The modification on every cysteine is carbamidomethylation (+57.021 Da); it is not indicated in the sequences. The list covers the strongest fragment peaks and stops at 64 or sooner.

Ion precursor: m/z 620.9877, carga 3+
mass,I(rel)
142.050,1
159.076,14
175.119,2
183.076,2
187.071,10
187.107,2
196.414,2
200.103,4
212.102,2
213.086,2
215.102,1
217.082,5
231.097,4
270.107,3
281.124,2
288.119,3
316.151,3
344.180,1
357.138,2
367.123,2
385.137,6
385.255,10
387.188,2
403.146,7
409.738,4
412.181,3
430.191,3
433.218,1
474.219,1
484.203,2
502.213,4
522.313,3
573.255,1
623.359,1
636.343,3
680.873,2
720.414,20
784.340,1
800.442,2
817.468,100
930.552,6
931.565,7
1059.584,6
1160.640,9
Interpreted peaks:
- 159.076: a2
- 175.119: y1
- 187.071: b2
- 187.107: DV-28 internal
- 200.103: AQ internal
- 213.086: TE-18 internal
- 215.102: DV internal
- 217.082: TD internal
- 231.097: TE internal
- 270.107: b3-18
- 288.119: b3
- 316.151: TDV internal
- 344.180: TEL internal
- 385.137: b4-18
- 385.255: y3
- 387.188: ATDV internal
- 403.146: b4
- 430.191: AQTE internal
- 433.218: PPTH internal
- 474.219: a5
- 484.203: b5-18
- 502.213: b5
- 522.313: y4
- 573.255: b6
- 623.359: y5
- 636.343: y11-17^2+
- 720.414: y6
- 784.340: b8-18
- 800.442: y7-17
- 817.468: y7
- 930.552: y8
- 1059.584: y9
- 1160.640: y10
Putative peptide: N[Deamidated]ATDVAQTELPPTHPIR (0.98)
Modified residues: deamidation on N1 | Precursor mass error: +1.9 ppm | Intensity explained: 90% | Organism: Sordaria macrospora

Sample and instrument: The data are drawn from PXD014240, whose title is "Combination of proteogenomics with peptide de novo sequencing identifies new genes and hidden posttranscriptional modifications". Sample organism: Sordaria macrospora. Experimental condition: strain: R19027 (wild type); genotype: wild type; genome: PRJNA391581; material: mycelium; time: 7 days; medium: BMM liquid medium; method: trypsin digestion, pH 8. Enzymatic digestion was performed using trypsin.